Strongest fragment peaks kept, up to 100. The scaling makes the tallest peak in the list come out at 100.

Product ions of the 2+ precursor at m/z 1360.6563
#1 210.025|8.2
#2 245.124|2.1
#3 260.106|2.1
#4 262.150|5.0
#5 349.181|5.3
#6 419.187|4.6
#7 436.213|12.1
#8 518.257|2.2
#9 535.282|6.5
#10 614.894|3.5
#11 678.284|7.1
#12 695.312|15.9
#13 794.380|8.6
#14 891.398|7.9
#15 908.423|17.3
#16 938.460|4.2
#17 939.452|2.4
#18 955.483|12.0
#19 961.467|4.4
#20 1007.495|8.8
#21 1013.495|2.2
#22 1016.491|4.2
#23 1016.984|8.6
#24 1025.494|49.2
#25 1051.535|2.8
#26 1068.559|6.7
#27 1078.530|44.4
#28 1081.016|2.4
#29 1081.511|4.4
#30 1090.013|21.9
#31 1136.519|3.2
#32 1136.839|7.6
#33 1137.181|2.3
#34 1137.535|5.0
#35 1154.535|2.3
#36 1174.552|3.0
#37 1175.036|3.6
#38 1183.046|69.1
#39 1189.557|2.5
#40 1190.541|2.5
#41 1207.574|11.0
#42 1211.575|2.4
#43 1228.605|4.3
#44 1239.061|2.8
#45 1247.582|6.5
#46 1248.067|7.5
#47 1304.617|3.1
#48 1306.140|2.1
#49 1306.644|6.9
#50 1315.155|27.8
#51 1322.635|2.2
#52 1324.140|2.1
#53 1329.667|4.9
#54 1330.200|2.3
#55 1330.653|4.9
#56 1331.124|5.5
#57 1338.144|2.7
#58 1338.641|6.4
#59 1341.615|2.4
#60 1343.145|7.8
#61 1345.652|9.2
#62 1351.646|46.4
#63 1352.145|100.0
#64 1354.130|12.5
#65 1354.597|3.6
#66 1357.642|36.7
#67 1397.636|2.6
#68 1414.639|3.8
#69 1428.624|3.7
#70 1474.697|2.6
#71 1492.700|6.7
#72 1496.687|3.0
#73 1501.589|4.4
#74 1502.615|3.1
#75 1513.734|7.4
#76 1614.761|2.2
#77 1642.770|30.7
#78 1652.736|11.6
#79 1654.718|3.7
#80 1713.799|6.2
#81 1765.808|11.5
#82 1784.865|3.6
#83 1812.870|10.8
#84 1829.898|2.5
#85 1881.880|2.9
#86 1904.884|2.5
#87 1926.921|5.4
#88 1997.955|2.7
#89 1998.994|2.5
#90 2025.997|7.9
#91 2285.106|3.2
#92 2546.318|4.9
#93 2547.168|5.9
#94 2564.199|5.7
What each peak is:
262.150	y2+
349.181	y3+
436.213	y4+
535.282	y5+
695.312	y6+
794.380	y7+
908.423	y8+
1007.495	y9+
1078.530	y10+
1207.574	y11+
1306.644	y12+
1492.700	y14+
1652.736	y15+
1765.808	y16+
961.467	y17++
1025.494	y18++
1090.013	y19++
1154.535	y20++
1183.046	y21++
1247.582	y22++
955.483	b8+
1068.559	b9+
1228.605	b10+
1357.642	b11+
1414.639	b12+
1513.734	b13+
1642.770	b14+
1713.799	b15+
1812.870	b16+
1926.921	b17+
2025.997	b18+
1013.495	b18++
2285.106	b20+
245.124	y2-NH3+
419.187	y4-NH3+
518.257	y5-NH3+
678.284	y6-NH3+
891.398	y8-NH3+
1189.557	y11-H2O+
1190.541	y11-NH3+
1345.652	y13-H2O+
1474.697	y14-H2O+
1904.884	y17-NH3+
1016.491	y18-H2O++
1016.984	y18-NH3++
1081.016	y19-H2O++
1081.511	y19-NH3++
1239.061	y22-NH3++
938.460	b8-NH3+
1051.535	b9-NH3+
1211.575	b10-NH3+
1397.636	b12-NH3+
1496.687	b13-NH3+
1351.646	precursor-H2O++
1352.145	precursor-NH3++
260.106	int VC(+57.02)
Interpretation: LLEGEEQRLC(+57.02)EGVEAVNVC(+57.02)VSSSR (prob. 99%)
Elemental formula: C110H186N34O42S2 | Calculated monoisotopic mass: 2719.2905 Da | Precursor error: +2.8 ppm | Bonds covered: 21 of 23 | Protein match: Keratin, type II cuticular Hb3 (KRT83, P78385) | Residues: 414-437 | Taxon: Homo sapiens

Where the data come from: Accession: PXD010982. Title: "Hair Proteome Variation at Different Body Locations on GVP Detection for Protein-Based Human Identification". Organism: Homo sapiens. The sample: material: hair. Protease used: trypsin. Instrument = Q Exactive; fragmentation = HCD.